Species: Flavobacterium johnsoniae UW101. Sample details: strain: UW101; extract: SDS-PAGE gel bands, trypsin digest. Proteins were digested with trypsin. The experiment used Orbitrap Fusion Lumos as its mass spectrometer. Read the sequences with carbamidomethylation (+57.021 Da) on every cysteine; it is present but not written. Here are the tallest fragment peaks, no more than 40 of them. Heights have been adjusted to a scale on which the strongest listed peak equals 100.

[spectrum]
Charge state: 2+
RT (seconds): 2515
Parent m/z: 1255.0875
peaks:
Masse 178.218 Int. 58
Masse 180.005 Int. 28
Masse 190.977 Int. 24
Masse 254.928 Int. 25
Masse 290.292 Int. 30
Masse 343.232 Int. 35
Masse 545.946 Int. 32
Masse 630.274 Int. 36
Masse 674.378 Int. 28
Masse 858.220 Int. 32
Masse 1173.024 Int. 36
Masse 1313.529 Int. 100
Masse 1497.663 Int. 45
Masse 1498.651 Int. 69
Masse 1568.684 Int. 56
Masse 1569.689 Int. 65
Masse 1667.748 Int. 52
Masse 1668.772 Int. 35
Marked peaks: b6+ = 630.27, y13+ = 1313.53, y15+ = 1497.66, y16+ = 1568.68, y16+ 13C = 1569.69, y17+ = 1667.75
Proposed peptides:
- VAEQSDVIVAALGESAEMSGESSSR (prob. 60%)
Neutral mass: 2508.160 Da